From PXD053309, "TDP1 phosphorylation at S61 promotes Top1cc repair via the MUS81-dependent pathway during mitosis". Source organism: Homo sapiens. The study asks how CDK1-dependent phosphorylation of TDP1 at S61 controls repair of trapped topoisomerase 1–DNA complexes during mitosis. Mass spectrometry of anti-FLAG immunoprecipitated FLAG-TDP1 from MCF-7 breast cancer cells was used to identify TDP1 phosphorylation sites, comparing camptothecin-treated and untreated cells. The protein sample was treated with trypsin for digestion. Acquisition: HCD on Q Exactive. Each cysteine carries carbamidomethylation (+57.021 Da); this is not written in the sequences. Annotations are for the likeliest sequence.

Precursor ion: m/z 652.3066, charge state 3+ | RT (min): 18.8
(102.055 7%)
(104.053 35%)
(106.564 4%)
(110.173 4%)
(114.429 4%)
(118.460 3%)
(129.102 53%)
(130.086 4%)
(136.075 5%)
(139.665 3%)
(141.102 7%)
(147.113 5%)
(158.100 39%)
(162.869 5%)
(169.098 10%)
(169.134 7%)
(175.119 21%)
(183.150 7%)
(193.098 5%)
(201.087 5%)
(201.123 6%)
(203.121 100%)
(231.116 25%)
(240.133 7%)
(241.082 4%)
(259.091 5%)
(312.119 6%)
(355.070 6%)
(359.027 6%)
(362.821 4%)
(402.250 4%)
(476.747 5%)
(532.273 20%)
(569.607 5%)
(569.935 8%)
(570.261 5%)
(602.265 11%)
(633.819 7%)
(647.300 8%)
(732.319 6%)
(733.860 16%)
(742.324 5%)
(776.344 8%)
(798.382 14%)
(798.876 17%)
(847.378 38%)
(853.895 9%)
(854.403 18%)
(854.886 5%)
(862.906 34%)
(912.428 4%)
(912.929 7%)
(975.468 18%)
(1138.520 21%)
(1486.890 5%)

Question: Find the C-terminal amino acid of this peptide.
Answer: Arginine [R].

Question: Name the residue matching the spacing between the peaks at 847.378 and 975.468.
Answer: Delta = 128.090; match: lysine (K) (residue mass 128.095).

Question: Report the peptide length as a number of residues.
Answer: 16 amino acid residues.

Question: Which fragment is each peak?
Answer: 175.119 y1, 532.273 y4, 647.300 y5, 776.344 y6, 847.378 y7, 975.468 y8, 633.819 y10 2+, 733.860 y12 2+, 798.382 y13 2+, 862.906 y14 2+, 912.428 y15 2+, 231.116 b2, 853.895 y14-H2O 2+, 203.121 a2, 201.087 internal EA, 241.082 internal Q[+0.9840]E-H2O, 259.091 internal Q[+0.9840]E, 102.055 imm E, 104.053 imm M, 136.075 imm Y, 854.403 y14-H2O 2+ iso1, 912.929 y15 2+ iso1

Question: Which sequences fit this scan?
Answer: MVQ[+0.9840]EAEKYKAEDEVQ[+0.9840]R, firm